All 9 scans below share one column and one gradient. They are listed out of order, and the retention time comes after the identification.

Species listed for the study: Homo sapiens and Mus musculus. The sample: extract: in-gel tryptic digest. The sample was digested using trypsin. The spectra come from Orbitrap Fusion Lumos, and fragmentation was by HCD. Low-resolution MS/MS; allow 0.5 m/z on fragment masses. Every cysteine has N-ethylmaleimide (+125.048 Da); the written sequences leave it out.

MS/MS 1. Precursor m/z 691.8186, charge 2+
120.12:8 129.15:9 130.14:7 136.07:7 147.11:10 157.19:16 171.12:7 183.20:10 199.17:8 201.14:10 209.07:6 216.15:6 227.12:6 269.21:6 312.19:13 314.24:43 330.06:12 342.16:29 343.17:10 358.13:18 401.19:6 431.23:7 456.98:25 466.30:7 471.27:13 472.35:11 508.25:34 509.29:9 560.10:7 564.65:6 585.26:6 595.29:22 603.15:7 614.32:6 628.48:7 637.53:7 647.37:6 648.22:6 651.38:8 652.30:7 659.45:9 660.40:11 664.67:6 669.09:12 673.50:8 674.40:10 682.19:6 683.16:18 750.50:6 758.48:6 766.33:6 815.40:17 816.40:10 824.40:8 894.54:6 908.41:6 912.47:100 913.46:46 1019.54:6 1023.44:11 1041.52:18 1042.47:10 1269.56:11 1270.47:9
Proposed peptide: ICEPGYSPTYK
Estimated confidence: confident
Ion assignments:
129.15,y1-H2O
136.07,immonium Y
147.11,y1
314.24,a2
342.16,b2
456.98,y8(2+)
471.27,b3
508.25,y4
509.29,y4 iso1
595.29,y5
683.16,prec-H2O(2+)
758.48,y6
815.40,y7
816.40,y7 iso1
894.54,y8-H2O
912.47,y8
913.46,y8 iso1
1023.44,y9-H2O
1041.52,y9
1042.47,y9 iso1
1269.56,y10
1270.47,y10 iso1
Eluted at 43.7 min

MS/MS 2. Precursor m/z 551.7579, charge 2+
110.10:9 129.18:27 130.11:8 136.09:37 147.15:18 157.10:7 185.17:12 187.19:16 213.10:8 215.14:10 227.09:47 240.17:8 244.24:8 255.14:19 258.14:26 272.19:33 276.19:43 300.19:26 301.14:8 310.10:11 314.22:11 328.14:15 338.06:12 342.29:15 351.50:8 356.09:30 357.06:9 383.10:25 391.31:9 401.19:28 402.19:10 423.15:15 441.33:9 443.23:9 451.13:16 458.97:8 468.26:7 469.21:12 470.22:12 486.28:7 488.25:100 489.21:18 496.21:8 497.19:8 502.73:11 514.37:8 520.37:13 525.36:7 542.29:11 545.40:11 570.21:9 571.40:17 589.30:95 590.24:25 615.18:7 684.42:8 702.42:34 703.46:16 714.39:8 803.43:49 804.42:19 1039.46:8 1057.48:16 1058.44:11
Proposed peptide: CATITPDEK
Estimated confidence: confident
Ion assignments:
129.18,y1-H2O
147.15,y1
258.14,y2-H2O
272.19,a2
276.19,y2
300.19,b2
383.10,b3-H2O
391.31,y3
401.19,b3
402.19,b3 iso1
486.28,a4
488.25,y4
489.21,y4 iso1
496.21,b4-H2O
514.37,b4
589.30,y5
590.24,y5 iso1
615.18,b5
684.42,y6-H2O or a6
702.42,y6
703.46,y6 iso1
803.43,y7
804.42,y7 iso1
Eluted at 42.6 min

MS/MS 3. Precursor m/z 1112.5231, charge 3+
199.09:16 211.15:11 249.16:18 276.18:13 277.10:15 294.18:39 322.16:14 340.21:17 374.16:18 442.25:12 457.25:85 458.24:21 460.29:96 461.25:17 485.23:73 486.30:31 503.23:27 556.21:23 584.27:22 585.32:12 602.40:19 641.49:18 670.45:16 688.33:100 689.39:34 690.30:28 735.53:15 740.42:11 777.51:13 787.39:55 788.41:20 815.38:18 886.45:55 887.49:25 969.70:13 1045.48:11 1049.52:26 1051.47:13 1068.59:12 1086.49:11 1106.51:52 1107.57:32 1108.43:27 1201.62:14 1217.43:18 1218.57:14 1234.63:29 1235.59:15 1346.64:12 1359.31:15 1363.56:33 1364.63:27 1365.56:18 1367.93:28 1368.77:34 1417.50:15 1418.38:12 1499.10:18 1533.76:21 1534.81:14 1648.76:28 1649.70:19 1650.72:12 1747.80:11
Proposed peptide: EPLYVGVDDDKANATVDGLEQGYVVCPSEK
Estimated confidence: confident
Ion assignments:
199.09,a2
276.18,y2
322.16,b3-H2O
340.21,b3
442.25,y4-H2O
460.29,y4
461.25,y4 iso1
485.23,b4-H2O
486.30,b4-H2O iso1
503.23,b4
584.27,b5-H2O
602.40,b5
688.33,y5
689.39,y5 iso1
740.42,b7-H2O
787.39,y6
788.41,y6 iso1
886.45,y7
887.49,y7 iso1
1049.52,y8
1051.47,b20(2+)
1106.51,y9
1107.57,y9 iso1
1234.63,y10
1235.59,y10 iso1
1346.64,y11-NH3
1363.56,y11
1364.63,y11 iso1
1367.93,y25(2+)
1417.50,y26(2+)
1499.10,y27(2+)
1533.76,y13
1534.81,y13 iso1
1648.76,y14
1649.70,y14 iso1
1747.80,y15
Eluted at 92.8 min

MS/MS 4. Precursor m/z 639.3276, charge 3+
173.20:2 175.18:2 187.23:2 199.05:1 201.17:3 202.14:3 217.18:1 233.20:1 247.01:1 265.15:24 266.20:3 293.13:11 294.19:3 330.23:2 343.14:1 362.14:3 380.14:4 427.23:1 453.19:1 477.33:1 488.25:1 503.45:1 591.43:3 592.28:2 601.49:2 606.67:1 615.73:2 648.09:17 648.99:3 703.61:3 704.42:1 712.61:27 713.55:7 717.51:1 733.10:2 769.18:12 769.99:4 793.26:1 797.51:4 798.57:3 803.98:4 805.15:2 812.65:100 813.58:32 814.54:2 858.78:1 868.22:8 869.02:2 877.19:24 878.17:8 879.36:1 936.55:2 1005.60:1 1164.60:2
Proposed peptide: YESLELCRPVLQQGR
Estimated confidence: confident
Ion assignments:
265.15,a2
293.13,b2
362.14,b3-H2O
380.14,b3
591.43,y9(2+)
601.49,y5
648.09,y10(2+)
703.61,y11-H2O(2+)
712.61,y11(2+)
769.18,y12(2+)
797.51,y7
812.65,y13(2+)
877.19,y14(2+)
Eluted at 76.6 min

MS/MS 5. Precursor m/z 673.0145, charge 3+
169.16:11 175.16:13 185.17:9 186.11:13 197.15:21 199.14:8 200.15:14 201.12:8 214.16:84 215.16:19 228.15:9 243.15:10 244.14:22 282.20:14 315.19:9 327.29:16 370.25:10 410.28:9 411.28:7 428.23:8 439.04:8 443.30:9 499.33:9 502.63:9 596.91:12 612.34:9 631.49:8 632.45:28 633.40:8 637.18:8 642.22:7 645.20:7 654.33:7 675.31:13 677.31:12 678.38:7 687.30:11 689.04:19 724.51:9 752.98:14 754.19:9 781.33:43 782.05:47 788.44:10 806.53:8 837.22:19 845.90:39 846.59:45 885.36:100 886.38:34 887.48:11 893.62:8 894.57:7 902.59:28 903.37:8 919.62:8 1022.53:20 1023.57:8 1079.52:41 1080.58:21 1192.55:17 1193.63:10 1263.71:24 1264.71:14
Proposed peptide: VNIEGGAIALGHPLGASGCR
Estimated confidence: confident
Ion assignments:
175.16,y1
186.11,a2
197.15,b2-NH3
214.16,b2
327.29,b3
443.30,y8(2+) or y3-NH3
502.63,y15(3+)
596.91,y11(2+)
632.45,y12(2+)
675.31,y6
689.04,y13(2+)
724.51,y14(2+)
752.98,y15(2+)
781.33,y16(2+)
788.44,y7
845.90,y17(2+)
885.36,y8
886.38,y8 iso1
893.62,y18-H2O(2+)
902.59,y18(2+)
1022.53,y9
1023.57,y9 iso1
1079.52,y10
1080.58,y10 iso1
1192.55,y11
1193.63,y11 iso1
1263.71,y12
1264.71,y12 iso1
Eluted at 78.2 min

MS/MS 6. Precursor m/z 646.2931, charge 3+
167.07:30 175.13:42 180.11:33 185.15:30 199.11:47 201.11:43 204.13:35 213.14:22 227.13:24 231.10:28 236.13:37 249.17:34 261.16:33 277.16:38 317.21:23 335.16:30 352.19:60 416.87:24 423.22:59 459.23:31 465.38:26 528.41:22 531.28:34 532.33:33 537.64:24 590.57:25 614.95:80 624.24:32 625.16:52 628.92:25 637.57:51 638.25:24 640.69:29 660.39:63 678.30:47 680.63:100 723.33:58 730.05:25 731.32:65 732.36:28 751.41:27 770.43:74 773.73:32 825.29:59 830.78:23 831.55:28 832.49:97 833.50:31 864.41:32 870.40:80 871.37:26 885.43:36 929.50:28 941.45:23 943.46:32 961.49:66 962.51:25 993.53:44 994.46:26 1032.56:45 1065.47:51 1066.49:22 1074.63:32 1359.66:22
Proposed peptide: M[Oxidation]EDSVGCLETAEEVKR
Estimated confidence: confident
Ion assignments:
175.13,y1
249.17,a2
277.16,b2
416.87,y7(2+)
531.28,y4
537.64,y9(2+)
640.69,prec-H2O(3+)
660.39,y5
680.63,y11(2+)
730.05,y12(2+)
731.32,y6
732.36,y6 iso1
773.73,y13(2+)
830.78,y14(2+)
832.49,y7
833.50,y7 iso1
961.49,y8
962.51,y8 iso1
1074.63,y9
1359.66,y11
Eluted at 50.7 min

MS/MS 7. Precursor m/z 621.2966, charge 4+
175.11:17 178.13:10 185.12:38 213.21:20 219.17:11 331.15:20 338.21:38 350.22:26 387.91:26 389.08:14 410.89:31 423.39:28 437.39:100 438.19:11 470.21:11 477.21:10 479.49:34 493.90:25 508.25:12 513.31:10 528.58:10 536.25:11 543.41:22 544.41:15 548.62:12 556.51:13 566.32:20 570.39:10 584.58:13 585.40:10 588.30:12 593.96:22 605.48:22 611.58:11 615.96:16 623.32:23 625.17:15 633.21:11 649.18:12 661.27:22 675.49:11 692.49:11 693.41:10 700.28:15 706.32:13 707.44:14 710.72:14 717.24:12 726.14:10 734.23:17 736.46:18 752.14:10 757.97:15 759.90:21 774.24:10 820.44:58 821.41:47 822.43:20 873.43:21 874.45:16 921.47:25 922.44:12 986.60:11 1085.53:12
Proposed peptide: VLHEAEGHIVTCETNTGEVYR
Estimated confidence: confident
Ion assignments:
175.11,y1
185.12,a2
213.21,b2
219.17,y3(2+)
338.21,y2
350.22,b3
437.39,y3 or b8(2+)
470.21,y8(2+)
493.90,b9(2+)
543.41,b10(2+)
566.32,y4
593.96,b11(2+)
623.32,y5
736.46,b7
820.44,y7-H2O
873.43,b8
921.47,y8-H2O or b16-H2O(2+)
986.60,b9
1085.53,b10
Eluted at 41.8 min

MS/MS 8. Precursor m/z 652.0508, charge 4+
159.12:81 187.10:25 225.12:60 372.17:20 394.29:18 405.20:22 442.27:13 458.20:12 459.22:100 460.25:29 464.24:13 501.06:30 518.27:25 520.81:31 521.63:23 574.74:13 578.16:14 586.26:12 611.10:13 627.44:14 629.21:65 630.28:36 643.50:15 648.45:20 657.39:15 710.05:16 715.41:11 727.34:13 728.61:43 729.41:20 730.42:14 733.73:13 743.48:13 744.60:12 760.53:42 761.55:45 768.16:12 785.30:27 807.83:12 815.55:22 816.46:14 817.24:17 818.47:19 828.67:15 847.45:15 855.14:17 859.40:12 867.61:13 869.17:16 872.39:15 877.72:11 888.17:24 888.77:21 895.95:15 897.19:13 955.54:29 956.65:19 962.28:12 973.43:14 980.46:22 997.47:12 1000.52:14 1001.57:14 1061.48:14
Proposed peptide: SHFEQWGTLTDCVVM[Oxidation]RDPNTK
Estimated confidence: confident
Ion assignments:
159.12,immonium W
225.12,b2
372.17,b3
459.22,y4
460.25,y4 iso1
629.21,b5
710.05,y11(2+)
730.42,y6
760.53,y12(2+)
815.55,b13(2+)
859.40,y7-H2O
867.61,y14(2+)
872.39,b7
895.95,y15(2+)
973.43,b8
Eluted at 79.5 min

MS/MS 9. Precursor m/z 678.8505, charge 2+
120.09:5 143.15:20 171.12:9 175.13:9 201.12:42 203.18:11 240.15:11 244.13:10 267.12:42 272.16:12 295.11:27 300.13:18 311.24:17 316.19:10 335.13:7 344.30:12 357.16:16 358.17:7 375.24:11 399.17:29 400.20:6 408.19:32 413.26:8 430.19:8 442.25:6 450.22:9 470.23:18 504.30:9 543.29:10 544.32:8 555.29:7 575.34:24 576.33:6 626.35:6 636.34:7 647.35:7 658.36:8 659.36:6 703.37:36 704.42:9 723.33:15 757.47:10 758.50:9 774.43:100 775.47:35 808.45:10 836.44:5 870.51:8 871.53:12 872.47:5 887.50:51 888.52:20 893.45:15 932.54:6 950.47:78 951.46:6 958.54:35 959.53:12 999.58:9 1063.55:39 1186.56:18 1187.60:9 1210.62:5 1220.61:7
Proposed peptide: GLCAIAQAESLR
Estimated confidence: confident
Ion assignments:
143.15,a2
171.12,b2
175.13,y1
357.16,y3-H2O
375.24,y3
399.17,b3
400.20,b3 iso1
442.25,a4
470.23,b4
504.30,y4
555.29,a5
575.34,y5
576.33,y5 iso1
626.35,a6
636.34,b6-H2O
703.37,y6
704.42,y6 iso1
757.47,y7-NH3
774.43,y7
775.47,y7 iso1
836.44,b8-NH3
870.51,y8-NH3
887.50,y8
888.52,y8 iso1
958.54,y9
959.53,y9 iso1
1186.56,y10
1187.60,y10 iso1
Eluted at 77.6 min